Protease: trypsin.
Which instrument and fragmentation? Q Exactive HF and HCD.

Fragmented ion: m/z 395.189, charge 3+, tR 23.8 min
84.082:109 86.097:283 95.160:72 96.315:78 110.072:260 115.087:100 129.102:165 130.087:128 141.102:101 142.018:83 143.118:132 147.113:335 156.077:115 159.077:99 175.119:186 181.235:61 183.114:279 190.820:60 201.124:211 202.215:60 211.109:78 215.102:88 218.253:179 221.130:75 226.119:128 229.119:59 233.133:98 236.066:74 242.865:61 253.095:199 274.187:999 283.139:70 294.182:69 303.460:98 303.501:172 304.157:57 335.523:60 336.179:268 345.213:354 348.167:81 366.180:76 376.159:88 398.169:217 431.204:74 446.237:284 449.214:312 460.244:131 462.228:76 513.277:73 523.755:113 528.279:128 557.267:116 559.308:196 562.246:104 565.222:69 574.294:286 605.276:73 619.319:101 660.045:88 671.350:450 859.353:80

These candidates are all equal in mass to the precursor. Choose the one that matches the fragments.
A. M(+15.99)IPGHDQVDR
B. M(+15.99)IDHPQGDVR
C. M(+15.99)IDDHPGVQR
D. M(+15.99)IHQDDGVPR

Pick B, M(+15.99)IDHPQGDVR. b and y ions matched: 3 for A, 9 for B, 3 for C and 2 for D.

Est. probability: 99%
Annotated peaks: 86.097 = Imm-L/I, 110.072 = Imm-H, 175.119 = y1, 233.133 = a2, 274.187 = y2, 283.139 = int PQG, 336.179 = y6^2, 366.180 = int IDH, 376.159 = b3, 398.169 = b7^2, 446.237 = y4, 449.214 = b4-CH4SO, 462.228 = y8^2, 557.267 = y5-NH3, 574.294 = y5, 671.350 = y6